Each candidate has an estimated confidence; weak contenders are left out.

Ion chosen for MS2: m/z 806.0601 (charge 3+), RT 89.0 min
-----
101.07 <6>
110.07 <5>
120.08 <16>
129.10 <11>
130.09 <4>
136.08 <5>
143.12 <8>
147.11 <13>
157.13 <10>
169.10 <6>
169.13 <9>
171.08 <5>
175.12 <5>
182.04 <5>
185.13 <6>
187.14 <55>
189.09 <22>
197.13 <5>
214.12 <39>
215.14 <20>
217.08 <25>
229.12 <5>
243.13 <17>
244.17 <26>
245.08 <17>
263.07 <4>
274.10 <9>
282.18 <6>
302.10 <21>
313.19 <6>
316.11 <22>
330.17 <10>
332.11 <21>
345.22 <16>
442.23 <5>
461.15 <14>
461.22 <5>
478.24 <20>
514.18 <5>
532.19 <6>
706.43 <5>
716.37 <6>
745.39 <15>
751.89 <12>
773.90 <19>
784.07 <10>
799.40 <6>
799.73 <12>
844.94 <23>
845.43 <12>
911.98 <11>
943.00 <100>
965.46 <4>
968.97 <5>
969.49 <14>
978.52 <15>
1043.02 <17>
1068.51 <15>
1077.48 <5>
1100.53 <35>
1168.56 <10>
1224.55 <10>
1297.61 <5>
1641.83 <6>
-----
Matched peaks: 147.11 -> y1 +K; 244.17 -> y2 +P; 716.37 -> y12++; 751.89 -> y13++ +A; 844.94 -> y14++ +W; 943.00 -> y16++ +PV; 978.52 -> y17++ +A; 1043.02 -> y18++ +E; 1100.53 -> y19++ +D; 217.08 -> b2 +SE; 332.11 -> b3 +D; 461.15 -> b4 +E; 532.19 -> b5 +A; 129.10 -> y1-H2O; 130.09 -> y1-NH3; 514.18 -> b5-H2O; 189.09 -> a2; 157.13 -> internal-LA-CO; 169.10 -> internal-AP; 169.13 -> internal-PV-CO; 185.13 -> internal-LA; 197.13 -> internal-PV; 245.08 -> internal-ED; 282.18 -> internal-APL; 316.11 -> internal-DEA; 136.08 -> Y immonium
Matches:
- SEDEAPVWAPLRDNYMLANPK: good, 90%
Elemental formula: C107H162N28O34S | Theoretical neutral mass: 2415.1529 Da | Mass error: +2.3 ppm | Bond coverage: 9 of 20 | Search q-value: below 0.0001 | Precursor neutral mass: 2415.158 Da | Residues whose order the peaks leave open: S1-E2, P6-V7, P10-N19

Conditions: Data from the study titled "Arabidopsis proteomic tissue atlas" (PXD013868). The sample was taken from Arabidopsis thaliana. Sample details: strain: Columbia-0; genotype: wild type. Enzymatic digestion was performed using trypsin. The measurements used Q Exactive HF as the mass spectrometer and HCD for fragmentation.